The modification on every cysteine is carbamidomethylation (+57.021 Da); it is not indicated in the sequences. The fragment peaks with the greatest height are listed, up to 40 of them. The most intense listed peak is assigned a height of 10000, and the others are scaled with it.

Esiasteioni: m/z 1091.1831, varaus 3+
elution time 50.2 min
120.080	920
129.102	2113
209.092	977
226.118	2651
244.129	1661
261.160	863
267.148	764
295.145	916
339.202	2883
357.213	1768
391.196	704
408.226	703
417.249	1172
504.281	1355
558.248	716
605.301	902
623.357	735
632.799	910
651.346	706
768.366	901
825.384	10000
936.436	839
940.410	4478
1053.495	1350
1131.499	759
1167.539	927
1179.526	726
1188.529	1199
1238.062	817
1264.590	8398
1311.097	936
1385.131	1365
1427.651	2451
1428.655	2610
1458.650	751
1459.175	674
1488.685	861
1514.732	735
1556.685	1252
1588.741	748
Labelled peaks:
605.301	y6
768.366	y7 +Y
825.384	y8 +G
940.410	y9 +N[+0.9840]
1053.495	y10 +I
1167.539	y11 +N
1264.590	y12 +P
632.799	y12^2
1427.651	y13 +Y
1556.685	y14 +E
1311.097	y23^2
244.129	b2 +DK
357.213	b3 +L
504.281	b4 +F
651.346	b5 +F
1179.526	y21-NH3^2
226.118	b2-H2O
339.202	b3-H2O
391.196	b6-NH3^2
623.357	a5
261.160	LF internal
267.148	FF-CO internal
295.145	FF internal
408.226	LFF internal
120.080	immonium F
1428.655	y13 M+1
Proposed peptide: DKLFFFVNFEDANKEYPNIN[+0.9840]GYGQTGSR
Probability: 90%
Monoisotopic mass: 3270.5258 Da
Precursor mass error: +0.5 ppm
Bond coverage: 13 of 27
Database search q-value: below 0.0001
Neutral mass: 3270.527 Da
Residues the ladder does not order: D1-K2, F6-K14, G23-R28

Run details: The origin of the sample is Prevotella intermedia ATCC 25611 = DSM 20706. Experimental condition: strain: ATCC 25611. The sample was digested using trypsin. For these measurements the instrument was Orbitrap Fusion Lumos.